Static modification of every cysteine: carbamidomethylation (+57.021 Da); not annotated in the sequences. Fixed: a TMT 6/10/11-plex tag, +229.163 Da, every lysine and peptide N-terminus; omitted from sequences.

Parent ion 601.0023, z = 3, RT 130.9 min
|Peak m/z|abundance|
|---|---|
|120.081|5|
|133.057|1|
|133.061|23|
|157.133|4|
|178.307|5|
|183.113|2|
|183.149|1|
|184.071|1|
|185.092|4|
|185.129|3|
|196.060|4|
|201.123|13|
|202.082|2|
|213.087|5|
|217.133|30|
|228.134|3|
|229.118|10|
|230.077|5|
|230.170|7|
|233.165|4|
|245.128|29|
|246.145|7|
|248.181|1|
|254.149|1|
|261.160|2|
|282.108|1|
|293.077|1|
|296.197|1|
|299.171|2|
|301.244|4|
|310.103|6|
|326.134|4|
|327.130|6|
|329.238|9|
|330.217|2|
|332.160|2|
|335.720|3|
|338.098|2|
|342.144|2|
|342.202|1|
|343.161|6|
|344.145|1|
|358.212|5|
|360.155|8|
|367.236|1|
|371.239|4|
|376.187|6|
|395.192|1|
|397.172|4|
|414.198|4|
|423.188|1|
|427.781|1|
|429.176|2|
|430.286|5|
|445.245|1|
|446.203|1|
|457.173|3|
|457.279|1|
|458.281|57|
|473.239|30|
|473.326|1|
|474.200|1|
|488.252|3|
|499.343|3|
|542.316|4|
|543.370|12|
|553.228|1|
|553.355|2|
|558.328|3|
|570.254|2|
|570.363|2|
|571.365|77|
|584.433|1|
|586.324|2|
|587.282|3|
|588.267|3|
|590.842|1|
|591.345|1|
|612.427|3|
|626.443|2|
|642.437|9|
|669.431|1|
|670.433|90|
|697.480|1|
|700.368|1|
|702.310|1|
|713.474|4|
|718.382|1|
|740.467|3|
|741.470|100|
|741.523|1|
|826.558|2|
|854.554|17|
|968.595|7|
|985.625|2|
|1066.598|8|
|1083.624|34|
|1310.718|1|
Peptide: VEIVAINDPFIDLN
Conf.: 0.99
Modified residues: only the fixed ones; Molecular formula: C80[13C]4H134N17[15N]O25; Precursor error: -1.2 ppm; Matched intensity: 85%; Peptide ends: one end was not made by the enzyme
Identified fragments:
- 120.081: imm F
- 133.061: y1+
- 157.133: int(AI-CO)
- 185.092: int(DP-CO)
- 185.129: int(AI)
- 202.082: int(ND-CO)
- 213.087: int(DP)
- 217.133: int(PF-CO)
- 228.134: y2-H2O+
- 229.118: y2-NH3+
- 230.077: int(ND)
- 230.170: cleaved tag
- 233.165: int(FI-CO)
- 245.128: int(PF)
- 246.145: y2+
- 261.160: int(FI)
- 299.171: int(AIN)
- 301.244: a1+
- 327.130: int(NDP)
- 329.238: b1+
- 342.202: int(EIV)
- 343.161: y3-H2O+
- 344.145: y3-NH3+
- 358.212: int(PFI)
- 360.155: int(DPF)
- 376.187: int(FID)
- 414.198: int(AIND)
- 430.286: a2+
- 458.281: b2+
- 473.239: int(DPFI)
- 474.200: int(NDPF)
- 543.370: a3+
- 553.355: b3-H2O+
- 571.365: b3+
- 586.324: int(PFIDL)
- 642.437: a4+
- 670.433: b4+
- 700.368: y6-H2O+
- 713.474: a5+
- 718.382: y6+
- 741.470: b5+
- 826.558: a6+
- 854.554: b6+
- 968.595: b7+
- 1066.598: b8-NH3+
- 1083.624: b8+
- 1310.718: b10-NH3+

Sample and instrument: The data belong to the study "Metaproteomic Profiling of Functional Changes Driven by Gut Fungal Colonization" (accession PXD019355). Sampled organism(s): Mus musculus. Sample conditions: material: jejunal tissue. Proteins were digested with trypsin. MS2 spectra: HCD, acquired on Orbitrap Fusion Lumos.